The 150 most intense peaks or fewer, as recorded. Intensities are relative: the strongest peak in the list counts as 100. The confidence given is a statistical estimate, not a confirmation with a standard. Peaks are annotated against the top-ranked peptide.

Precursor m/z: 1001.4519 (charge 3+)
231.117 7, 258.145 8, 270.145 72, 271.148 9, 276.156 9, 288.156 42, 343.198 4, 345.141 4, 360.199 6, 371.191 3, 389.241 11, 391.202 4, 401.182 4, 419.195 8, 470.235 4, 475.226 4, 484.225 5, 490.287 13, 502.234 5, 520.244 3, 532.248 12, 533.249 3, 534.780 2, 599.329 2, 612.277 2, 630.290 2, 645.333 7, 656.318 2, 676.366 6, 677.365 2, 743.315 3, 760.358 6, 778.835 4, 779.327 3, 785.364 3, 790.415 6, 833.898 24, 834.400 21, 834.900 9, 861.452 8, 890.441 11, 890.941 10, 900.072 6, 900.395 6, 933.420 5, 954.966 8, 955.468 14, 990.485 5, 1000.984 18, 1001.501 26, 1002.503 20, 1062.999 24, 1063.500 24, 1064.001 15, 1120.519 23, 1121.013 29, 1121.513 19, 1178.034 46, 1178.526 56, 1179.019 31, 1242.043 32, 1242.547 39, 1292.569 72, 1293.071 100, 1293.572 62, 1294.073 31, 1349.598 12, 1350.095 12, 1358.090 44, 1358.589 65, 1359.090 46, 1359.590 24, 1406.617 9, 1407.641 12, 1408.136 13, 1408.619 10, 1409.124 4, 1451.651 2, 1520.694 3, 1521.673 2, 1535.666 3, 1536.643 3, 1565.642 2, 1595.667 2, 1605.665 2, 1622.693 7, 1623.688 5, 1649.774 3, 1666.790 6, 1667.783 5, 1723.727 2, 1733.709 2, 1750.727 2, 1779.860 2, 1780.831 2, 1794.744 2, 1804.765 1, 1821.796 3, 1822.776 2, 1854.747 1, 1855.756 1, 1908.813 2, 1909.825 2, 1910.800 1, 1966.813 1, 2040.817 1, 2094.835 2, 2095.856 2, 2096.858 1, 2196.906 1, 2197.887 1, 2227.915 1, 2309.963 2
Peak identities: 231.117 int. VM; 258.145 y2-18; 270.145 b3-18; 271.148 b3-18 iso1; 276.156 y2; 288.156 b3; 345.141 int. TQD; 389.241 y3; 391.202 a4; 401.182 b4-18; 419.195 b4; 490.287 y4; 502.234 b5-18; 520.244 b5; 630.290 b6-18; 676.366 y5; 677.365 y5 iso1; 785.364 y12(2+); 790.415 y6; 833.898 y13(2+); 834.400 y13(2+) iso1; 834.900 y13(2+) iso2; 861.452 y7; 890.441 y14(2+); 890.941 y14(2+) iso1; 954.966 y15(2+); 990.485 y8; 1062.999 y17(2+); 1063.500 y17(2+) iso1; 1064.001 y17(2+) iso2; 1120.519 y18(2+); 1121.013 y18(2+) iso1; 1121.513 y18(2+) iso2; 1178.034 y19(2+); 1178.526 y19(2+) iso1; 1179.019 y19(2+) iso2; 1242.043 y20(2+); 1242.547 y20(2+) iso1; 1292.569 y21(2+); 1293.071 y21(2+) iso1; 1293.572 y21(2+) iso2; 1294.073 y21(2+) iso3; 1349.598 y22-17(2+); 1350.095 y22-17(2+) iso1; 1358.090 y22(2+); 1358.589 y22(2+) iso1; 1359.090 y22(2+) iso2; 1359.590 y22(2+) iso3; 1407.641 y23(2+); 1408.136 y23(2+) iso1; 1649.774 y13-17; 1666.790 y13; 1667.783 y13 iso1; 1779.860 y14; 2309.963 b20-17
Possible identities:
* TSVMTQDDSEELPREYMEANWTLEK, firm
PTMs: none | Calculated monoisotopic mass: 3001.3321 Da | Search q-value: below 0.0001 | Source protein: Nuclear pore complex protein Nup107 (Nup107, Q8BH74) | Position in protein: 468-492 | Taxon: Mus musculus | Precursor neutral mass: 3001.334 Da | Order taken from the database: T1-S2, S9-E10, R14-M17, E24-K25
Likely also present: LNQNPSMAVLIAQSESSQTDQDLGDNAR, 3+, precursor 1001.48. Ions: 360.199 y3; 470.235 b4; 475.226 y4; 532.248 y5; 645.333 y6; 760.358 y7; 955.468 b9; 1406.617 y13; 1535.666 y14; 1622.693 y15; 1821.796 y17

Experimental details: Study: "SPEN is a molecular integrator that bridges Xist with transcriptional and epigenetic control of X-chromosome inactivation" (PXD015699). This sample is of Mus musculus origin. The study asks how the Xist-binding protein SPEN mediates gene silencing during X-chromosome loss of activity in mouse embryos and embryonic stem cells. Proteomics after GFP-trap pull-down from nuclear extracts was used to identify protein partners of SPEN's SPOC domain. Conditions of this sample: material: nuclear extract; extract: GFP-trap immunoprecipitate. Digestion enzyme: trypsin. How were the spectra acquired? On Q Exactive HF-X, using HCD.